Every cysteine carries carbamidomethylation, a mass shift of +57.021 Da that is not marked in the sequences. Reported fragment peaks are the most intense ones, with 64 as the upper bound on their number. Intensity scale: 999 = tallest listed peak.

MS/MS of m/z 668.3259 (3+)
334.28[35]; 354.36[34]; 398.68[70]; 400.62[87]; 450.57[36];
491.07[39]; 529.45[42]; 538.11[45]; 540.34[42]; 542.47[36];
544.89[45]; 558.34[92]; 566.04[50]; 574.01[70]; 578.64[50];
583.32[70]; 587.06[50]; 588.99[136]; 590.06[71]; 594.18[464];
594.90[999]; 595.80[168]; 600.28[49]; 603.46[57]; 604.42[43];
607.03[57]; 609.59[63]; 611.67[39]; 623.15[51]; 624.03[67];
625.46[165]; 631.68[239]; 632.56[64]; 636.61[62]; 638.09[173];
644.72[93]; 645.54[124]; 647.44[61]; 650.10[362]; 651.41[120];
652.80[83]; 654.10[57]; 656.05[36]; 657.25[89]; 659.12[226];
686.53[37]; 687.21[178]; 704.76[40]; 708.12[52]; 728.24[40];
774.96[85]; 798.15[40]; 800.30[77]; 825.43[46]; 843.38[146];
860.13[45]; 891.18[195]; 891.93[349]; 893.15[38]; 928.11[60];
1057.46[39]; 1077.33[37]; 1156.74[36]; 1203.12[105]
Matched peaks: 400.62 y7++, 491.07 y4, 538.11 y9++, 588.99 y15-H2O+++, 594.90 y10++ or y15+++, 638.09 y11++, 650.10 b11-H2O++ or b11-NH3++, 659.12 b11++, 687.21 y6, 728.24 b6, 774.96 y13++, 800.30 y7, 825.43 b14++, 843.38 y14++, 891.93 y15++, 928.11 b8, 1203.12 b10
Call: GYPHLCSICDLPVHSNK(+6)
Confidence: almost certain, 99%
Modified residues: a heavy SILAC label on K17; Molecular formula: C80[13C]6H133N25O26S2; Calculated mass: 2001.9496 Da; Error: +3.1 ppm; Intensity explained: 47%; Cleavages seen: 9 of 16; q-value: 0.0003; Residues the ladder does not order: G1-Y2, L5-C6, S7-I8, C9-D10, P12-V13, S15-K17

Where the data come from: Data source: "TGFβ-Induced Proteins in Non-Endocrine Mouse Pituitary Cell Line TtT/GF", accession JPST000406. Derived from Mus musculus. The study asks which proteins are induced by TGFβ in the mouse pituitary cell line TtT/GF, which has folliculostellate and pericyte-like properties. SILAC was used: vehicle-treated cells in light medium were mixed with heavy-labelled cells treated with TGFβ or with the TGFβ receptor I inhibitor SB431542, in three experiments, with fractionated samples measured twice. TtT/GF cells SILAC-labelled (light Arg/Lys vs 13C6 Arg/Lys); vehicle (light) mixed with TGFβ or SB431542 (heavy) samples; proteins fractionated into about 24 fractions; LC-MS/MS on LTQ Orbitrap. Recorded for this sample: strain: TtT/GF; material: cultured cells; silac mix: vehicle (light) and SB431542 TGFβ receptor I inhibitor (heavy); fraction: fraction 16. The sample was digested using trypsin. The instrument in this experiment was LTQ Orbitrap. Fragments were measured at unit resolution, so match them within 0.5 m/z.